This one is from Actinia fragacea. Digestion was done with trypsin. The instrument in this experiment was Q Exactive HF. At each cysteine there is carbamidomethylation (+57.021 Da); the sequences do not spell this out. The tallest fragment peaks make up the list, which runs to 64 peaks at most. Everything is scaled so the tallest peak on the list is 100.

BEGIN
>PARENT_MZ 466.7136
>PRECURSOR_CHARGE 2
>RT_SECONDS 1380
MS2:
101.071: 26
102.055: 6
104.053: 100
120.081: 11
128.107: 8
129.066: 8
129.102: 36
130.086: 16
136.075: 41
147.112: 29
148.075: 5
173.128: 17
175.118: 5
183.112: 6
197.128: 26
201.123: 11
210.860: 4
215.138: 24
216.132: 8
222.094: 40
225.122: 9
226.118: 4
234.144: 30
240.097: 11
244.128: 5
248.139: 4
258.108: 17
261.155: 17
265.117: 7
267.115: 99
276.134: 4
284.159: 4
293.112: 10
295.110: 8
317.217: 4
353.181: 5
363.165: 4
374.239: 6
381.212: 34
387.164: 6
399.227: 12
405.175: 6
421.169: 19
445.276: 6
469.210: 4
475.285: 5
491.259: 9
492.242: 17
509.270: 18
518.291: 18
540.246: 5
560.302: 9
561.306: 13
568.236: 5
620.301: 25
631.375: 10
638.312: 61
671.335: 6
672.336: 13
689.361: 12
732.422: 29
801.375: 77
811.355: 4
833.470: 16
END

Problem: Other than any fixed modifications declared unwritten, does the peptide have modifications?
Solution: No modification to report.

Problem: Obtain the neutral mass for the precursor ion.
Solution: 931.413 Da, which is the difference m/z − 1.00728 multiplied by 2.

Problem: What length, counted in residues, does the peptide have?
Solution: A total of 7 residues.

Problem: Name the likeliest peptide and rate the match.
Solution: MYEQFSK 0.99

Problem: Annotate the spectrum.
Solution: 101.071 = imm. Q; 102.055 = imm. E; 104.053 = imm. M; 120.081 = imm. F; 129.102 = y1-H2O; 130.086 = y1-NH3; 136.075 = imm. Y; 147.112 = y1; 216.132 = y2-H2O; 234.144 = y2; 240.097 = internal EQ-H2O; 248.139 = internal QF-CO; 258.108 = internal EQ; 265.117 = internal YE-CO; 267.115 = a2; 276.134 = internal QF; 293.112 = internal YE; 295.110 = b2; 363.165 = internal QFS; 381.212 = y3; 387.164 = internal EQF-H2O; 405.175 = internal EQF; 421.169 = internal YEQ; 491.259 = y4-H2O; 492.242 = y4-NH3; 509.270 = y4; 568.236 = internal YEQF; 620.301 = y5-H2O; 638.312 = y5; 801.375 = y6

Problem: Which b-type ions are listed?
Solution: b2.